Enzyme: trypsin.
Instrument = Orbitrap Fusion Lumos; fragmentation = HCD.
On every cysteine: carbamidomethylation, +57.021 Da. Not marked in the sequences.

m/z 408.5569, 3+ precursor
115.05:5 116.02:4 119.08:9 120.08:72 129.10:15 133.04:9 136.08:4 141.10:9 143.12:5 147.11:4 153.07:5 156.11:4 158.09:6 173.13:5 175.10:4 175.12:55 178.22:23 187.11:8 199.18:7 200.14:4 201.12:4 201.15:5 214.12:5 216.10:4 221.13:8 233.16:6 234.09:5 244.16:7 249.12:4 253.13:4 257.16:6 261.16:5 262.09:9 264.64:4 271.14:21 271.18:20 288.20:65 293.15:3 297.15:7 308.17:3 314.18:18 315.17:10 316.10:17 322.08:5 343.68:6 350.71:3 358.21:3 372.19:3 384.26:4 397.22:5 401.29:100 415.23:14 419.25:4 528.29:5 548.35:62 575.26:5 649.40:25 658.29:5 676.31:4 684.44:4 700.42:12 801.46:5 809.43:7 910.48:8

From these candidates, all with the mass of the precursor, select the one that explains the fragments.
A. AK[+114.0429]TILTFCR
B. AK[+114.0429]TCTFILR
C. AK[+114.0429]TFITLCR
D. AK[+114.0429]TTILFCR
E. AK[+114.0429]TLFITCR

B
A count of matched b and y ions gives 5 for A, 12 for B, 5 for C, 5 for D and 5 for E.

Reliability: confident, 99%
Fragment annotation:
120.08,Imm-F
133.04,Imm-C(cam)
158.09,y(1)-NH3
175.12,y(1)
201.15,y(3)²⁺
221.13,int TF-CO
233.16,int FI-CO
234.09,int TC-CO
249.12,int TF
261.16,int FI
262.09,int TC
271.18,y(2)-NH3
288.20,y(2)
297.15,b(2)-NH3
314.18,b(2)
384.26,y(3)-NH3
397.22,b(3)-H2O
401.29,y(3)
415.23,b(3)
548.35,y(4)
575.26,b(4)
649.40,y(5)
658.29,b(5)-H2O
676.31,b(5)
809.43,y(6)
910.48,y(7)